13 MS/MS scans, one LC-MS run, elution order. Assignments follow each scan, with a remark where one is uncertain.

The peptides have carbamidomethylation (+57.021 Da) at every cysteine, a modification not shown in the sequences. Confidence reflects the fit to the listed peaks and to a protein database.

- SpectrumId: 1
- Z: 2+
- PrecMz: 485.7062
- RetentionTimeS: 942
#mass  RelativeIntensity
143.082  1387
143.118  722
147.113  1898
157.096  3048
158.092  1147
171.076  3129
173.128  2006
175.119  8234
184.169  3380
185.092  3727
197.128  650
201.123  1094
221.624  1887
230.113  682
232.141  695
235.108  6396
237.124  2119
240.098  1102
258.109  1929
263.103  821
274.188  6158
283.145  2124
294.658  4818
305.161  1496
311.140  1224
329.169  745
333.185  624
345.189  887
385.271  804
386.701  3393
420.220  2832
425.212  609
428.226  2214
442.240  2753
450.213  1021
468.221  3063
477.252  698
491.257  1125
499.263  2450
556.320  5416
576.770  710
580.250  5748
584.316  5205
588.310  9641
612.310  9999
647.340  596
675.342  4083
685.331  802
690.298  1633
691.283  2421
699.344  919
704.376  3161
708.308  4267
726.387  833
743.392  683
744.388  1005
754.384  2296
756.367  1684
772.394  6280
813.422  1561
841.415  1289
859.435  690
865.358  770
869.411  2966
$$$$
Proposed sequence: DFQCSTGR
How sure: 0.99
Modifications: only the fixed ones; Calculated mass: 969.3974 Da; Intensity explained: 22%
Annotation: 158.09: y1-NH3; 175.12: y1; 232.14: y2; 235.11: a2; 263.10: b2; 333.19: y3; 420.22: y4; 580.25: y5; 690.30: y6-H2O; 691.28: y6-NH3; 708.31: y6

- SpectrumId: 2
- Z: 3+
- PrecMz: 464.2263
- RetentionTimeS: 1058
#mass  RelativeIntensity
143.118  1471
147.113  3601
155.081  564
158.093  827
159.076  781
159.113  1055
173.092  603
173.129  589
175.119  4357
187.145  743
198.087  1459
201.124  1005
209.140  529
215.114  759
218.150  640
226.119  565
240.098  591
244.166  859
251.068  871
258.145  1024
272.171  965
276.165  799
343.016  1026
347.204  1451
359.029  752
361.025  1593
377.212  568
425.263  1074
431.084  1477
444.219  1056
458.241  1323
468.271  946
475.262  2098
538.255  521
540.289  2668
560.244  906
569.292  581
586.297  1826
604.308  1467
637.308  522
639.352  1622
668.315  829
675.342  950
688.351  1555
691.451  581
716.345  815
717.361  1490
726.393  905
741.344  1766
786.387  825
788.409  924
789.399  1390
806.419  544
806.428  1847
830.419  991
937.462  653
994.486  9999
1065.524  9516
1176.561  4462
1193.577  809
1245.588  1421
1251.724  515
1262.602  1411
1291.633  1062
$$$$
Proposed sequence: GAS[Dehydrated]QAGMTGYGRPR
How sure: 0.85
Modifications: dehydration on S3; Calculated mass: 1389.6572 Da; Intensity explained: 46%
Annotation: 158.09: y1-NH3; 159.08: int. TG; 175.12: y1; 198.09: b3; 272.17: y2; 468.27: y4-NH3; 688.35: y6-NH3; 788.41: y7-H2O; 789.40: y7-NH3; 806.43: y7; 937.46: y8; 994.49: y9; 1065.52: y10; 1176.56: y11-NH3; 1193.58: y11; 1245.59: y12-NH3; 1262.60: y12

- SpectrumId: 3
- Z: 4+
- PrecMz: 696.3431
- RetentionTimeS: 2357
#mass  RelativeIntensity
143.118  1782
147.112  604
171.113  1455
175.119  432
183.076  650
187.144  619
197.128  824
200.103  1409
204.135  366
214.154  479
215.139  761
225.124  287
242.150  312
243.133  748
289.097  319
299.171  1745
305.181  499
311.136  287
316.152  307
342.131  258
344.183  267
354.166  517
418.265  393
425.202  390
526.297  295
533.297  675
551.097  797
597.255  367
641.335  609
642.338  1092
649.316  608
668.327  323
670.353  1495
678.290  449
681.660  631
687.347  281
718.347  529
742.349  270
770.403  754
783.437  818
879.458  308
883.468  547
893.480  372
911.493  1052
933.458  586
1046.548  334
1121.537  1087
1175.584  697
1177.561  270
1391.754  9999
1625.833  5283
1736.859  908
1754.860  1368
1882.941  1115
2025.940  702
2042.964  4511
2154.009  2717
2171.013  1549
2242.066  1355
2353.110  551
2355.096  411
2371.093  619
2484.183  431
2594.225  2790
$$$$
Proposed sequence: VAQLEAQCQEPCK[Methyl]DTVQIHDITGK
How sure: 0.75
Alternatives: VAQLEAQCQEPCKD[Methyl]TVQIHDITGK (0.10)
These differ only in where the modification sits.
Annotation under the best match: 143.12: a2; 147.11: y1; 171.11: b2; 187.14: int. IT-CO; 197.13: int. IT-H2O; 200.10: int. AQ; 204.14: y2; 214.15: int. QL-CO; 215.14: int. IT; 225.12: int. LE-H2O; 242.15: int. QL; 243.13: int. LE; 289.10: int. QC; 299.17: b3; 305.18: y3; 316.15: int. DTV; 418.27: y4; 533.30: y5; 670.35: y6; 681.66: y17^3; 783.44: y7; 893.48: y8-H2O; 911.49: y8; 933.46: y16-NH3^2; 1121.54: y19^2; 1625.83: y14; 1736.86: y15-H2O; 1754.86: y15; 1882.94: y16; 2025.94: y17-NH3; 2042.96: y17; 2154.01: y18-NH3; 2171.01: y18; 2242.07: y19; 2353.11: y20-H2O; 2371.09: y20; 2484.18: y21; 2594.23: y22-H2O

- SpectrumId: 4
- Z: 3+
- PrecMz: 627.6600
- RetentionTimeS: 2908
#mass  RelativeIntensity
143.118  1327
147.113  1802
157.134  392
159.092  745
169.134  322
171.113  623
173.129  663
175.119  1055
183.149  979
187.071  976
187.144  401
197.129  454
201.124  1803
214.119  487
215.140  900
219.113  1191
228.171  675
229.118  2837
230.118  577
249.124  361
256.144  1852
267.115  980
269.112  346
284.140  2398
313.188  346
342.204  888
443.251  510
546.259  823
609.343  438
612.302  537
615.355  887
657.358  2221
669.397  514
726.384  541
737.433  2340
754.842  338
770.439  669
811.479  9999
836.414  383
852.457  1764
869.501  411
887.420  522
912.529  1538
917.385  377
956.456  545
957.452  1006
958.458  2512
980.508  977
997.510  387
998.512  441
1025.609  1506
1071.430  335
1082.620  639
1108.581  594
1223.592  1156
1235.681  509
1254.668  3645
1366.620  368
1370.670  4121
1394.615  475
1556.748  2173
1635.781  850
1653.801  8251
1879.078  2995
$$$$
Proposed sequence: KVPWFDQQN[Deamidated]GRTYLK
How sure: 0.98
Modifications: deamidation on N9; Calculated mass: 1879.9581 Da; Intensity explained: 31%
Annotation: 147.11: y1; 159.09: imm W; 228.17: b2; 612.30: y10^2; 737.43: y6; 852.46: y7; 980.51: y8; 1108.58: y9; 1223.59: y10; 1370.67: y11; 1556.75: y12; 1635.78: y13-H2O; 1653.80: y13

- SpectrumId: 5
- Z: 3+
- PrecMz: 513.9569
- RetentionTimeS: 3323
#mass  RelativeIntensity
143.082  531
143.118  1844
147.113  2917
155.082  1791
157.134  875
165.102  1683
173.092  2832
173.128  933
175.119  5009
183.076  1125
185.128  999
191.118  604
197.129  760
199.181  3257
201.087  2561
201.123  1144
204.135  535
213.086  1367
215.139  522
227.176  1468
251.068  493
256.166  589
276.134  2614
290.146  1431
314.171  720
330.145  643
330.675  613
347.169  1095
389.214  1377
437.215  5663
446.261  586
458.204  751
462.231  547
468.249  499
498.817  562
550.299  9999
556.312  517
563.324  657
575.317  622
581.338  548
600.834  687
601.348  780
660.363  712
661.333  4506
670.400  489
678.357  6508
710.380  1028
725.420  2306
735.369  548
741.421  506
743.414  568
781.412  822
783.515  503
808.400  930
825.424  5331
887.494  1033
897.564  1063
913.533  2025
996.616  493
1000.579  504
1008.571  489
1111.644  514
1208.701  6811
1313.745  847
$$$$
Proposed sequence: ISMPDVNLNLK[Methyl]GPK
How sure: 0.35
Annotation: 147.11: y1; 173.13: a2; 201.12: b2; 498.82: y9^2; 783.52: y7; 897.56: y8; 996.62: y9; 1111.64: y10; 1208.70: y11

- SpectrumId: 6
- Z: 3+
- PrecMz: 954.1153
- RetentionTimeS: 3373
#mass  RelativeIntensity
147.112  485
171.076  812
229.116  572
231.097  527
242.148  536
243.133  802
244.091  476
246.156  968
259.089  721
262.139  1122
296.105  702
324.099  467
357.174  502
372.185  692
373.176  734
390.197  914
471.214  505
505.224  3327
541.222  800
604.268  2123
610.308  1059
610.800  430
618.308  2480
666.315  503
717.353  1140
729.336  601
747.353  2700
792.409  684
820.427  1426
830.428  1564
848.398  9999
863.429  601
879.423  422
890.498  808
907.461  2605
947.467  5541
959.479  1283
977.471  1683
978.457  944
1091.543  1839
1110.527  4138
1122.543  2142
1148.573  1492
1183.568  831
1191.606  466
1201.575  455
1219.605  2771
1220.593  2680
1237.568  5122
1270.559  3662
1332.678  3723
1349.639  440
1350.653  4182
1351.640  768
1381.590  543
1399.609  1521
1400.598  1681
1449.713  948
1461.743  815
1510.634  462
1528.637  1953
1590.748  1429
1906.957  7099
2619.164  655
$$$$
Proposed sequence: GAIDAK[Formyl]VHSPSGALEECYVTEIDQDK
How sure: 0.90
Modifications: formylation on K6; Calculated mass: 2859.3233 Da; Intensity explained: 59%
Annotation: 147.11: y1; 229.12: int. ID; 231.10: int. TE; 242.15: b3; 243.13: int. LE; 244.09: int. DQ; 262.14: y2; 296.11: int. CY-CO; 324.10: int. CY; 357.17: b4; 372.19: y3-H2O; 373.18: y3-NH3; 390.20: y3; 505.22: y4; 610.31: b13^2; 618.31: y5; 729.34: y6-H2O; 747.35: y6; 820.43: b8; 848.40: y7; 907.46: b9; 947.47: y8; 1091.54: b11; 1110.53: y9; 1148.57: b12; 1191.61: a13; 1201.58: b13-H2O; 1219.61: b13; 1270.56: y10; 1332.68: b14; 1381.59: y11-H2O; 1399.61: y11; 1461.74: b15; 1510.63: y12-H2O; 1528.64: y12; 2619.16: y23

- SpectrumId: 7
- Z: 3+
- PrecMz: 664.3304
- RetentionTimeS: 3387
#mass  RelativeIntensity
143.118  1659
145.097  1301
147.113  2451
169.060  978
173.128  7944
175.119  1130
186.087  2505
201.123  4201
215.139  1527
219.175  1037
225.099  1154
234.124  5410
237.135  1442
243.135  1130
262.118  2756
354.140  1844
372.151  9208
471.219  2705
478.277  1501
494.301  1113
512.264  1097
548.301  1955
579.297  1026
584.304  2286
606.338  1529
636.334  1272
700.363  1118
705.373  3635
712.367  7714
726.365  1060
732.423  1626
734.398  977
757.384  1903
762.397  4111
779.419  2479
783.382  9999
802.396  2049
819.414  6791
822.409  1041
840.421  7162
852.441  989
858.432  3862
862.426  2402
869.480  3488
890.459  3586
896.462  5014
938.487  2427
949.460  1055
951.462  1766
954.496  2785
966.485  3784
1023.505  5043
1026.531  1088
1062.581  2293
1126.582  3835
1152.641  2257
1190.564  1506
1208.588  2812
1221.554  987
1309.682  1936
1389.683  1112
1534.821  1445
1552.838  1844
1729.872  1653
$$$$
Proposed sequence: NFGPK[Methyl]GFGFGQGAGALVHSE
How sure: 0.80
Annotation: 186.09: int. GQ; 225.10: int. HS; 234.12: a2; 237.14: int. VH; 262.12: b2; 354.14: y3-H2O; 372.15: y3; 471.22: y4; 584.30: y5; 712.37: y7; 734.40: a7; 762.40: b7; 802.40: b8-NH3; 819.41: b8; 822.41: y9-H2O; 840.42: y9; 938.49: a9; 949.46: b9-NH3; 951.46: y10-NH3; 966.49: b9; 1023.51: b10; 1190.56: b12-H2O; 1208.59: b12; 1389.68: b15-H2O; 1729.87: y18

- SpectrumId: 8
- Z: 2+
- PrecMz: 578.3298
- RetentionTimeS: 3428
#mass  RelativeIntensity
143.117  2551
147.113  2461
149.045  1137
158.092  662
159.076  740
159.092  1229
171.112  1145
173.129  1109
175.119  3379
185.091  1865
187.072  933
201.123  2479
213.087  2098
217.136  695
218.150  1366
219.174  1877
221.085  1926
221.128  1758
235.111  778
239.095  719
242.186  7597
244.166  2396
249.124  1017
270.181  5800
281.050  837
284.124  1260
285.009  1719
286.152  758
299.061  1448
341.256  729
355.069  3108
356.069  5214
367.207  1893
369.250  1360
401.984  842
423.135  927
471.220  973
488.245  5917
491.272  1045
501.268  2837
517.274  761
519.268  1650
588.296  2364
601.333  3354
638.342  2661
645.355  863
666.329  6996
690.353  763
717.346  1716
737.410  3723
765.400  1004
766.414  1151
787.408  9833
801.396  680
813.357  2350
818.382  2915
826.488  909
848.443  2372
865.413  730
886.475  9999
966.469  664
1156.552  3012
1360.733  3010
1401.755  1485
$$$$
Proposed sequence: K[Formyl]LVWIPSER
How sure: 0.90
Modifications: formylation on K1; Calculated mass: 1154.6448 Da; Intensity explained: 37%
Annotation: 158.09: y1-NH3; 159.09: imm W; 175.12: y1; 242.19: a2; 270.18: b2; 286.15: y2-H2O; 341.26: a3; 369.25: b3; 471.22: y4-NH3; 488.25: y4; 491.27: b8^2; 601.33: y5; 787.41: y6; 886.48: y7

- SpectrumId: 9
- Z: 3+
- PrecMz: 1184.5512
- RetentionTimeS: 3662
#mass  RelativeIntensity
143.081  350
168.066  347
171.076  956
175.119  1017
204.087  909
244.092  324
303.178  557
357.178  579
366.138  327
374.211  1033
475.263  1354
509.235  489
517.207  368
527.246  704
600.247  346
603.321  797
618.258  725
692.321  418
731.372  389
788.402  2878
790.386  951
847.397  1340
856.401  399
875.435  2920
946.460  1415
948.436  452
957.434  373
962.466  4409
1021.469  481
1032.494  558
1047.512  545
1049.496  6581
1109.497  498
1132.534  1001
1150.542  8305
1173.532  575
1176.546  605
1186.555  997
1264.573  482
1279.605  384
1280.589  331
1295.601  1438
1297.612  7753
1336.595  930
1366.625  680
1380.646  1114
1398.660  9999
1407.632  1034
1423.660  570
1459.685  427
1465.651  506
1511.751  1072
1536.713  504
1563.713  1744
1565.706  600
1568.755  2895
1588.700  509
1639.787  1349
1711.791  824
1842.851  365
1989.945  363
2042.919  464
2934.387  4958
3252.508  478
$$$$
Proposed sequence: ADIGCTPGSGK[Methyl]DYAGVFSDAGLTFTSSSGQQTAQR
How sure: 0.75
Alternatives: ADIGCTPGSGKD[Methyl]YAGVFSDAGLTFTSSSGQQTAQR (0.10)
These differ only in where the modification sits.
Annotation under the best match: 175.12: y1; 244.09: int. DAG; 303.18: y2; 357.18: b4; 374.21: y3; 475.26: y4; 517.21: b5; 600.25: b6-H2O; 603.32: y5; 618.26: b6; 731.37: y6; 788.40: y7; 875.44: y8; 962.47: y9; 1049.50: y10; 1132.53: y11-H2O; 1150.54: y11; 1173.53: b12; 1279.61: y12-H2O; 1280.59: y12-NH3; 1295.60: b26^2; 1297.61: y12; 1336.60: b13; 1380.65: y13-H2O; 1398.66: y13; 1407.63: b14; 1511.75: y14; 1563.71: b16; 1568.76: y15; 1639.79: y16; 2934.39: y29; 3252.51: y32

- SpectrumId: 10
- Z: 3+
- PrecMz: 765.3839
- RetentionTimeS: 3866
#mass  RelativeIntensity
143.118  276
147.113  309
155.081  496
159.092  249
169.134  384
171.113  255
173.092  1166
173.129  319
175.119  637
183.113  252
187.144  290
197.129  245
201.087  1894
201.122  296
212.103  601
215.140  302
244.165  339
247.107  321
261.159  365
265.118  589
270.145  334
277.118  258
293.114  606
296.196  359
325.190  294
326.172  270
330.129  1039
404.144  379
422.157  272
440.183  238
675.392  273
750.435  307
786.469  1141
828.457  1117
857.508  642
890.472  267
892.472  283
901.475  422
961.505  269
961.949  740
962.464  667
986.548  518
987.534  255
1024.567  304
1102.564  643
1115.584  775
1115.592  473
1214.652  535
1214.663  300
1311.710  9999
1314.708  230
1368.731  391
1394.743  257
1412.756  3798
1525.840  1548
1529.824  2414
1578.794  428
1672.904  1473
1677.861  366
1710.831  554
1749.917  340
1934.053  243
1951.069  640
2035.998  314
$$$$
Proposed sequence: AEEYEFLTPVEEAPK[Methyl]GMLAR
How sure: 0.65
Annotation: 169.13: int. PV-CO; 173.09: a2; 175.12: y1; 187.14: int. LT-CO; 197.13: int. PV; 201.09: b2; 215.14: int. LT; 261.16: int. FL; 265.12: int. EY-CO; 277.12: int. EF; 293.11: int. EY; 326.17: int. PVE; 330.13: b3; 404.14: int. EEY-H2O; 422.16: int. EEY; 440.18: int. YEF; 786.47: y7; 828.46: y15-NH3^2; 857.51: y8; 892.47: y16-H2O^2; 901.48: y16^2; 986.55: y9; 1115.58: y10; 1214.65: y11; 1311.71: y12; 1394.74: y13-H2O; 1412.76: y13; 1525.84: y14; 1672.90: y15

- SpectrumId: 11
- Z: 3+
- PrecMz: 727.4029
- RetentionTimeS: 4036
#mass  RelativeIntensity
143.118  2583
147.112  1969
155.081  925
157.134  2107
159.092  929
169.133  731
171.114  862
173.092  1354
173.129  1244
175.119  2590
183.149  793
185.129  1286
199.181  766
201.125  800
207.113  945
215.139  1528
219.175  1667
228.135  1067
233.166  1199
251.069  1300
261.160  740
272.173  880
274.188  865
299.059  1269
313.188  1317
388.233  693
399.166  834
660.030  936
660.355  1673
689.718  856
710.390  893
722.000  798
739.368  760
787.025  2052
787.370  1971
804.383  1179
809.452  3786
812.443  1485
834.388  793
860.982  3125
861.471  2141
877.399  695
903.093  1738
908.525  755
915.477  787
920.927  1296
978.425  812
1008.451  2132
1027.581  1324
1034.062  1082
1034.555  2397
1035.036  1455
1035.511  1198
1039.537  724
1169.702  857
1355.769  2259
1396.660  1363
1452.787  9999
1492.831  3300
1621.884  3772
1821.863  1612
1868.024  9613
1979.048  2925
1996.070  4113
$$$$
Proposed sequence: LAQFVEHWKELK[Acetyl]QLAAAR
How sure: 0.55
Alternatives: LAQFVEHWK[Acetyl]ELKQLAAAR (0.30)
These differ only in where the modification sits.
Annotation under the best match: 143.12: imm K(ac); 157.13: a2; 159.09: imm W; 175.12: y1; 185.13: b2; 313.19: b3; 388.23: y4; 860.98: y14^2; 1034.06: y17^2; 1034.56: y17^2 isotope; 1169.70: y10; 1355.77: y11; 1492.83: y12; 1621.88: y13; 1868.02: y15; 1979.05: y16-NH3; 1996.07: y16

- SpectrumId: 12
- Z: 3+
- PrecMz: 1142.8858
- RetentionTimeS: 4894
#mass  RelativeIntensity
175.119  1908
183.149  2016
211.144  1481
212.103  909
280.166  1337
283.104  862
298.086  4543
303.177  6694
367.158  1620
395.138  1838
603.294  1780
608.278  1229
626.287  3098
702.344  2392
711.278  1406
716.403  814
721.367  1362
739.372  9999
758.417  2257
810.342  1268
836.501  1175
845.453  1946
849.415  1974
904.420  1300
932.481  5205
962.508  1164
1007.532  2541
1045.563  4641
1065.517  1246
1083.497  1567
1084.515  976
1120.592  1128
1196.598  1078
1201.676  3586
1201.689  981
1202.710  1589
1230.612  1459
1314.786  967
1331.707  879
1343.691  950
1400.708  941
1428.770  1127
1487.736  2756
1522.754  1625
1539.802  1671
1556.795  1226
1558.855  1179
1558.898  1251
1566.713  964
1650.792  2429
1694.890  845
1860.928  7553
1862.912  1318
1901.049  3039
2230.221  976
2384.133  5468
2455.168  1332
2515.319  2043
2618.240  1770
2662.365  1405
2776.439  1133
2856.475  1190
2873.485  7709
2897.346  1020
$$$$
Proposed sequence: HSQTTAIPSCPEGTVPLYSGFSFLFVQGN[Deamidated]QR
How sure: 0.90
Alternatives: HSQTTAIPSCPEGTVPLYSGFSFLFVQ[Deamidated]GNQR (0.05)
These differ only in where the modification sits.
Modifications: deamidation on N29; Calculated mass: 3425.6350 Da; Intensity explained: 36%
Annotation under the best match: 175.12: y1; 303.18: y2; 603.29: y5; 608.28: b6-H2O; 626.29: b6; 702.34: y6; 721.37: b7-H2O; 739.37: b7; 849.42: y7; 962.51: y8; 1083.50: b10; 1196.60: y10; 1343.69: y11; 1400.71: y12; 1487.74: y13; 1566.71: b15; 1650.79: y14; 1860.93: y16

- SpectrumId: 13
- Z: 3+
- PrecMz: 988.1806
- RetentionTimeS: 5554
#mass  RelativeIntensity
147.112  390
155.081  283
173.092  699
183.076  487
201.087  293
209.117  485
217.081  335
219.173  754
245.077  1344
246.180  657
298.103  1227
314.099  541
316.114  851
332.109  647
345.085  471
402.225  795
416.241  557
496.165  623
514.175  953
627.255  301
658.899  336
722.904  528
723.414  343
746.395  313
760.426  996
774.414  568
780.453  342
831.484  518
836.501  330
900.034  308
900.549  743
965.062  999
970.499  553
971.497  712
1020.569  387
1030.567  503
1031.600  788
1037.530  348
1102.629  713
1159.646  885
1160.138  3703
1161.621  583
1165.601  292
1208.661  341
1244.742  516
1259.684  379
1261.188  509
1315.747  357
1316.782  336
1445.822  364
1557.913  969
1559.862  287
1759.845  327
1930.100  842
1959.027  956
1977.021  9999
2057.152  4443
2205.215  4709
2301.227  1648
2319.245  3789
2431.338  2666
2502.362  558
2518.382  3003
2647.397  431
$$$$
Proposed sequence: EADESLNFEEQILEAAK[Methyl]SIAAATSALVK
How sure: 0.85
Modifications: methylation on K17; Calculated mass: 2961.5183 Da; Intensity explained: 37%
Annotation: 147.11: y1; 173.09: a2; 183.08: b2-H2O; 201.09: b2; 246.18: y2; 298.10: b3-H2O; 314.10: int. DES-H2O; 316.11: b3; 332.11: int. DES; 514.18: b5-H2O; 627.26: b6-H2O; 831.48: y9; 900.03: y18^2; 1020.57: y20-NH3^2; 1031.60: y11; 1102.63: y21^2; 1159.65: y22^2; 1244.74: y13; 1259.68: y24^2; 1557.91: y16; 2057.15: y20; 2301.23: y22-NH3; 2431.34: y23; 2518.38: y24; 2647.40: y25

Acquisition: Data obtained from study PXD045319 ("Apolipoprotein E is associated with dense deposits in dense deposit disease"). The sample was sourced from Homo sapiens. FFPE kidney sections; glomeruli laser-microdissected, heat-extracted in Tris/zwittergent, reduced (TCEP), alkylated, trypsin/LysC digested; nanoLC C18 80-min gradient, DDA on Orbitrap Exploris 480 or Q Exactive HF. Sample details: material: laser-microdissected glomeruli (FFPE kidney biopsy); clinical group: C3 glomerulonephritis. Enzyme used for proteolysis: trypsin.